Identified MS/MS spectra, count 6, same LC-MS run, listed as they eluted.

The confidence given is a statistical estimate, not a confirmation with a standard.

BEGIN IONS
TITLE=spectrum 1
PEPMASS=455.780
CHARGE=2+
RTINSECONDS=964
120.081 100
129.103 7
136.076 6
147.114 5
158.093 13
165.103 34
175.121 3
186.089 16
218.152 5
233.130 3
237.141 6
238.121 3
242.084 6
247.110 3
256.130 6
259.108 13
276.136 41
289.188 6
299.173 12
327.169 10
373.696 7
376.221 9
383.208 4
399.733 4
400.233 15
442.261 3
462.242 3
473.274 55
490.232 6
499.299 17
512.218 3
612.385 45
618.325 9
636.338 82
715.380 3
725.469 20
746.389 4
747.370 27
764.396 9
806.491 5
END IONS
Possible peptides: {"NAIIVPQR": "almost certain"}
Explained intensity: 23%; From protein: Efflux transporter, RND family, MFP subunit (DVU_0060, Q72G03); Species: Nitratidesulfovibrio vulgaris
Annotation: 158.093 [a2] | 175.121 [y1] | 186.089 [b2] | 299.173 [b3] | 383.208 [y3-NH3] | 400.233 [y3] | 499.299 [y4] | 612.385 [y5] | 725.469 [y6]
Probably mixed in: FQYPSAAK (2+), giving 147.114 [y1] | 218.152 [y2] | 276.136 [b2] | 289.188 [y3] | 376.221 [y4] | 473.274 [y5] | 636.338 [y6] | 764.396 [y7]

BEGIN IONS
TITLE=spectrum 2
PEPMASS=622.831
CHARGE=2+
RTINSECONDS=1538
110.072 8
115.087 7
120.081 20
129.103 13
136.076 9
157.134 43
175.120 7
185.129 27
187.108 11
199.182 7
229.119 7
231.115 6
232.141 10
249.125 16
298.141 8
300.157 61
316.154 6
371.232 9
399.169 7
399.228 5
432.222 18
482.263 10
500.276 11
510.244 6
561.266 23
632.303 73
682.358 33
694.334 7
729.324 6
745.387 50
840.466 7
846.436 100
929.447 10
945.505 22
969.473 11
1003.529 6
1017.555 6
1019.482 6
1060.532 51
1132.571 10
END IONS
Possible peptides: {"ALDVTIAEAEGR": "almost certain"}
Explained intensity: 72%; From protein: Arginine N-succinyltransferase, beta subunit, putative (DVU_1592, Q72BP2); Species: Nitratidesulfovibrio vulgaris
Annotation: 157.134 [a2] | 175.120 [y1] | 185.129 [b2] | 229.119 [int. LD] | 232.141 [y2] | 298.141 [int. DVT-H2O] | 300.157 [b3] | 316.154 [int. DVT] | 371.232 [a4] | 399.228 [b4] | 432.222 [y4] | 482.263 [b5-H2O] | 500.276 [b5] | 561.266 [y5] | 632.303 [y6] | 745.387 [y7] | 846.436 [y8] | 945.505 [y9] | 1060.532 [y10]

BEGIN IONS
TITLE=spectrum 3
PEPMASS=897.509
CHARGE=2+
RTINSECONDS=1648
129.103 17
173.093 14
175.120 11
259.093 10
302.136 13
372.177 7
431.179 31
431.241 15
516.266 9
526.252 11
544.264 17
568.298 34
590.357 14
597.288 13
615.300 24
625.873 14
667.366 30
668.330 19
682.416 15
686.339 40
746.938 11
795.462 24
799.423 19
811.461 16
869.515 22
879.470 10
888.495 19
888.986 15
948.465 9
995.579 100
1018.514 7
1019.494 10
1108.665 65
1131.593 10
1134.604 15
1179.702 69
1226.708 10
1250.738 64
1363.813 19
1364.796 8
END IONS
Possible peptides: {"TAEELAAIVTKVHGAGAR": "highly likely"}
Explained intensity: 88%; From protein: Dehydrogenase, FMN-dependent family (DVU_2784, Q727S1); Species: Nitratidesulfovibrio vulgaris
Annotation: 173.093 [b2] | 175.120 [y1] | 259.093 [int. EE] | 302.136 [b3] | 372.177 [int. EEL] | 431.179 [b4] | 431.241 [y5] | 516.266 [a5] | 526.252 [b5-H2O] | 544.264 [b5] | 568.298 [y6] | 590.357 [y12++] | 597.288 [b6-H2O] | 615.300 [b6] | 625.873 [y13++] | 667.366 [y7] | 668.330 [b7-H2O] | 682.416 [y14++] | 686.339 [b7] | 746.938 [y15++] | 795.462 [y8] | 799.423 [b8] | 811.461 [y16++] | 888.495 [parent-H2O++] | 888.986 [parent-NH3++] | 995.579 [y10] | 1108.665 [y11] | 1179.702 [y12] | 1226.708 [b12] | 1250.738 [y13] | 1363.813 [y14]

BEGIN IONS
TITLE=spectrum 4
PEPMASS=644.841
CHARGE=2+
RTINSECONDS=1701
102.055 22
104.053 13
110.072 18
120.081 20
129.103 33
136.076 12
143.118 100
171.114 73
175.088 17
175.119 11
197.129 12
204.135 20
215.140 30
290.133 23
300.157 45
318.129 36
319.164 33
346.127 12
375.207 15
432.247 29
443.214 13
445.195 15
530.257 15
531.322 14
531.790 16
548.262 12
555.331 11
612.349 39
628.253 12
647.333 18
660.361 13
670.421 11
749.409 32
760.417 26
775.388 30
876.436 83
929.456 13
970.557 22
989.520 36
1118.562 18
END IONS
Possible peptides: {"GLEITDEVIDGK": "almost certain"}
Explained intensity: 60%; From protein: Ornithine carbamoyltransferase (argF, Q6LZS1); Species: Methanococcus maripaludis
Annotation: 102.055 [Imm-E] | 129.103 [y1-H2O] | 143.118 [a2] | 171.114 [b2] | 197.129 [int. IT-H2O] | 204.135 [y2] | 215.140 [int. IT] | 300.157 [b3] | 319.164 [y3] | 346.127 [int. TDE] | 432.247 [y4] | 445.195 [int. TDEV] | 531.322 [y5] | 660.361 [y6] | 775.388 [y7] | 876.436 [y8] | 989.520 [y9] | 1118.562 [y10]

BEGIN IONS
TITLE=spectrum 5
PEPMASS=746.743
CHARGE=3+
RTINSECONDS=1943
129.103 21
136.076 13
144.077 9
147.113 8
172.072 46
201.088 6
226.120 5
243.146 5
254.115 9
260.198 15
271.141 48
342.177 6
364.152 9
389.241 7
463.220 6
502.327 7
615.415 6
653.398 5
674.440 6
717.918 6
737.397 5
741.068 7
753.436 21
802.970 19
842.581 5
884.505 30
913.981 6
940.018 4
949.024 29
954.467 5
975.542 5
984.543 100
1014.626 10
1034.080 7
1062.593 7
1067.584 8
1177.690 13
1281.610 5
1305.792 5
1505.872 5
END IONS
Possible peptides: {"NGVAEYVAEKYGDKVIIELK": "almost certain"}
Explained intensity: 94%; From protein: Glutamate synthase domain-containing protein (DVU_0671, Q72EA7); Species: Nitratidesulfovibrio vulgaris
Annotation: 129.103 [y1-H2O] | 136.076 [Imm-Y] | 144.077 [a2] | 147.113 [y1] | 172.072 [b2] | 201.088 [int. AE] | 243.146 [a3] | 254.115 [b3-NH3] | 260.198 [y2] | 271.141 [b3] | 342.177 [b4] | 364.152 [int. AEY] | 389.241 [y3] | 463.220 [int. VAEY] | 502.327 [y4] | 615.415 [y5] | 653.398 [y11++] | 717.918 [y12++] | 741.068 [parent-NH3+++] | 753.436 [y13++] | 802.970 [y14++] | 842.581 [y7] | 884.505 [y15++] | 940.018 [y16-H2O++] | 949.024 [y16++] | 975.542 [y17-H2O++] | 984.543 [y17++] | 1014.626 [y9] | 1034.080 [y18++] | 1062.593 [y19++] | 1177.690 [y10] | 1281.610 [b12] | 1305.792 [y11] | 1505.872 [y13]

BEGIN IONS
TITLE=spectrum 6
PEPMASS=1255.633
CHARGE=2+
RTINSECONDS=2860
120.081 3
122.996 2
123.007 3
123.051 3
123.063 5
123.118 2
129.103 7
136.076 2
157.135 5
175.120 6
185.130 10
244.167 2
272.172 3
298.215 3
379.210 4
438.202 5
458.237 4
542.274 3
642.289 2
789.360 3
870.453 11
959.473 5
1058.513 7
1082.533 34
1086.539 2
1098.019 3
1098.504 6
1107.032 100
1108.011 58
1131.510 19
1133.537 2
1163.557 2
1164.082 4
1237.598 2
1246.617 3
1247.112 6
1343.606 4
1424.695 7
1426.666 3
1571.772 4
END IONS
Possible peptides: {"ALLPPGGEGFFGIGDPDQSIYGFR": "highly likely"}
Explained intensity: 62%; From protein: DNA 3'-5' helicase (DVU_0453, Q72EW5); Species: Nitratidesulfovibrio vulgaris
Annotation: 120.081 [Imm-F] | 136.076 [Imm-Y] | 157.135 [a2] | 175.120 [y1] | 185.130 [b2] | 298.215 [b3] | 379.210 [y3] | 438.202 [int. PPGGE] | 542.274 [y4] | 870.453 [y7] | 1058.513 [y20++] | 1082.533 [y9] | 1098.019 [y21-H2O++] | 1098.504 [y21-NH3++] | 1107.032 [y21++] | 1163.557 [y22++] | 1246.617 [parent-H2O++] | 1247.112 [parent-NH3++] | 1424.695 [y13] | 1571.772 [y14]

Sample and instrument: Species in the dataset: Nitratidesulfovibrio vulgaris str. Hildenborough and Methanococcus maripaludis S2. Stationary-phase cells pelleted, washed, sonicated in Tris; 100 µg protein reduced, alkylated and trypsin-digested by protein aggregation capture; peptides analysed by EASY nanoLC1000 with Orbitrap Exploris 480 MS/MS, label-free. Recorded for this sample: material: whole cells; medium: CCMA medium, anaerobic, 37 °C; time: stationary phase. The protein sample was treated with trypsin for digestion. MS/MS on Orbitrap Exploris 480, fragmentation by HCD.